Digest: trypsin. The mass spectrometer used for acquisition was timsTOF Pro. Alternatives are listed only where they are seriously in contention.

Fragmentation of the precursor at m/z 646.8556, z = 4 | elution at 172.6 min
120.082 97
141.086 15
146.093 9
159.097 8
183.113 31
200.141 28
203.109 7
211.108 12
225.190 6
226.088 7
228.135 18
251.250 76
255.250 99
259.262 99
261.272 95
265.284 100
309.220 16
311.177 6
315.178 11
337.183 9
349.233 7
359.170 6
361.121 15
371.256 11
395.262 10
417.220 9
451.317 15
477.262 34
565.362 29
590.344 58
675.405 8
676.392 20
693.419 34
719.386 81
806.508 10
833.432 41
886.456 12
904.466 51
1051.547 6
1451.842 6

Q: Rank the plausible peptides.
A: (tmtpro)-GDLENAFLNLVQC(cam)IQNK(tmtpro)
Conf.: high

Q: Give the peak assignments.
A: 120.082 Imm-F, 200.141 internal LN-CO, 228.135 internal LN, 451.317 y1, 477.262 b2, 565.362 y2, 590.344 b3, 675.405 y3-H2O, 676.392 y3-NH3, 693.419 y3, 719.386 b4, 806.508 y4, 833.432 b5, 886.456 b6-H2O, 904.466 b6, 1051.547 b7

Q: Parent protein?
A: Annexin (Anxa2, A0A8C2QG32), residues 250 to 266.

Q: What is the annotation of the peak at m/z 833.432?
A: m/z 833.432 represents b5, namely the first 5 residues (GDLEN), charge 1+.

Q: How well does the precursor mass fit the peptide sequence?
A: Theoretical m/z = 646.8567, thus error = -1.7 ppm.

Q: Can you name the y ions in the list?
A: y1, y2, y3 and y4.